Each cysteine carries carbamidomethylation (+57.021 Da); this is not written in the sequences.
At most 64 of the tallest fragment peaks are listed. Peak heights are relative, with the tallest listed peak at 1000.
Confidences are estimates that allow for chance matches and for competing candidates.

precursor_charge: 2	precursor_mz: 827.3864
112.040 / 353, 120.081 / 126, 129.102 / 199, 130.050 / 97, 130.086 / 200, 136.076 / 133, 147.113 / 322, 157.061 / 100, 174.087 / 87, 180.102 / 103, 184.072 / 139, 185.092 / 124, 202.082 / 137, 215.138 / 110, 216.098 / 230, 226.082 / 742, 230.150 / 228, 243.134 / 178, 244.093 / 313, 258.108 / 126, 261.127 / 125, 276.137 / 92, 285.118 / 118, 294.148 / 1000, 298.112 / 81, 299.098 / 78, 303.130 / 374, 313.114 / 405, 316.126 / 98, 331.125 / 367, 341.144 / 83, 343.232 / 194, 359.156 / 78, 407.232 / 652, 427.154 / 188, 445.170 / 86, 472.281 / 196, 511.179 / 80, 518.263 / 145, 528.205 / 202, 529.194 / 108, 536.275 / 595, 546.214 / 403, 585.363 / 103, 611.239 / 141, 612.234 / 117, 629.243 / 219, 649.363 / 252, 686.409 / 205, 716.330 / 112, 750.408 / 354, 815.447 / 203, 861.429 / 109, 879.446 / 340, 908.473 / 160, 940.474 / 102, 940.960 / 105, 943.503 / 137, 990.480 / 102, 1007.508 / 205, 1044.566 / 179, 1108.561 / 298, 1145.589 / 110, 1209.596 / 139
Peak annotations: y1-18 = 129.102 | b1 = 130.050 | y1-17 = 130.086 | y1 = 147.113 | internal-NS-28 = 174.087 | internal-NS-18 = 184.072 | internal-NS = 202.082 | internal-TL = 215.138 | a2 = 216.098 | b2-18 = 226.082 | y2-64 = 230.150 | internal-LE = 243.134 | b2 = 244.093 | internal-QE = 258.108 | internal-IM(+15.99) = 261.127 | y2-18 = 276.137 | y2 = 294.148 | internal-NSN-18 = 298.112 | a3 = 303.130 | b3-18 = 313.114 | internal-NSN = 316.126 | b3 = 331.125 | internal-TQE-18 = 341.144 | y3-64 = 343.232 | internal-TQE = 359.156 | y3 = 407.232 | b4-18 = 427.154 | b4 = 445.170 | y4-18 = 518.263 | b5-18 = 528.205 | b5-17 = 529.194 | y4 = 536.275 | b5 = 546.214 | y5-64 = 585.363 | y5 = 649.363 | y6-64 = 686.409 | y6 = 750.408 | y7-64 = 815.447 | y7 = 879.446 | y8-17 = 990.480 | y8 = 1007.508 | y9 = 1108.561 | y10 = 1209.596
Interpretation: (+42.01)-SNSNTTQETLEIM(+15.99)K, confident, 99%
PTMs: acetylation on the N-terminus and oxidation on M13 | Chemical formula: C66H112N18O29S | Monoisotopic mass: 1652.7563 Da | Precursor error: +1.2 ppm | Bonds covered: 13 of 13 | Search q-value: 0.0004 | Source protein: R3H domain-containing protein 2 (R3HDM2, Q9Y2K5) | Position in protein: 2-15 | Measured neutral mass: 1652.758 Da | Order not shown by the fragments: none

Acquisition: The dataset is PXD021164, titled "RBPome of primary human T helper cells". Sample from Homo sapiens. Recorded for this sample: material: CD4+ T helper cells (TH0 culture); treatment: UV crosslinking; extract: oligo-dT RNA interactome capture eluate, RNase treated. The proteins were cleaved with trypsin. Mass spectrometer: Q Exactive HF. Fragmentation method: HCD.